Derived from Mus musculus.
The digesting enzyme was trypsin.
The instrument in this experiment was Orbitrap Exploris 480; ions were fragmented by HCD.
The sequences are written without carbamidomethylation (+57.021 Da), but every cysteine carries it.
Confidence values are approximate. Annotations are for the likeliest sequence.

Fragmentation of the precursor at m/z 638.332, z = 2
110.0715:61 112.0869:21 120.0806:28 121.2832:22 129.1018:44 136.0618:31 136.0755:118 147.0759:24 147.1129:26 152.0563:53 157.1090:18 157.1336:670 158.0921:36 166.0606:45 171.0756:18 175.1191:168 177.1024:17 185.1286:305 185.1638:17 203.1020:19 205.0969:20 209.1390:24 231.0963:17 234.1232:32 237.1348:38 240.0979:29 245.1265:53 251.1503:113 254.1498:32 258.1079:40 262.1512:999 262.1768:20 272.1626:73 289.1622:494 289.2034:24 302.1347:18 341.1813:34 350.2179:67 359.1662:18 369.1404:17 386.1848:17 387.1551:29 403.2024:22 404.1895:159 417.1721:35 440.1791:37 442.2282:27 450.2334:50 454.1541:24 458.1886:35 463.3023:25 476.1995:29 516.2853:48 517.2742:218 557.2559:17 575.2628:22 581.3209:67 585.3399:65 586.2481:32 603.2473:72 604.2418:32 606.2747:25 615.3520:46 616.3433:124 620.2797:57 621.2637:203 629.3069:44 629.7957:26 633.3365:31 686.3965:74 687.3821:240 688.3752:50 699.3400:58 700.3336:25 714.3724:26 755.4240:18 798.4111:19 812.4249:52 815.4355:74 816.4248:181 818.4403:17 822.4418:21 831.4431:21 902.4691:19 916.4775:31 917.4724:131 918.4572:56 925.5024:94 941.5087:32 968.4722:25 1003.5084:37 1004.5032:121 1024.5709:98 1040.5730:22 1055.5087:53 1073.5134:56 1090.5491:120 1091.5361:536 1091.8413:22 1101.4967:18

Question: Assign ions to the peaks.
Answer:
175.1191 → y1 +R
289.1622 → y2 +N
404.1895 → y3 +N(+0.98)
517.2742 → y4 +L
616.3433 → y5 +V
687.3821 → y6 +A
816.4248 → y7 +E
917.4724 → y8 +T
1004.5032 → y9 +S
1091.5361 → y10 +S
185.1286 → b2 +AI
272.1626 → b3 +S
157.1090 → y1-H2O
158.0921 → y1-NH3
798.4111 → y7-H2O
450.2334 → y8-H2O^2
254.1498 → b3-H2O
341.1813 → b4-H2O
442.2282 → b5-H2O
157.1336 → a2
203.1020 → internal-TE-CO
231.0963 → internal-TE
302.1347 → internal-TEA
112.0869 → imm R-NH3

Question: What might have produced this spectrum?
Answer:
1. AISSTEAVLN(+0.98)NR (prob. 95%)

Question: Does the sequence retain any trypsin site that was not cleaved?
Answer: Missed cleavages: none.

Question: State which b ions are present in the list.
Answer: b2 and b3.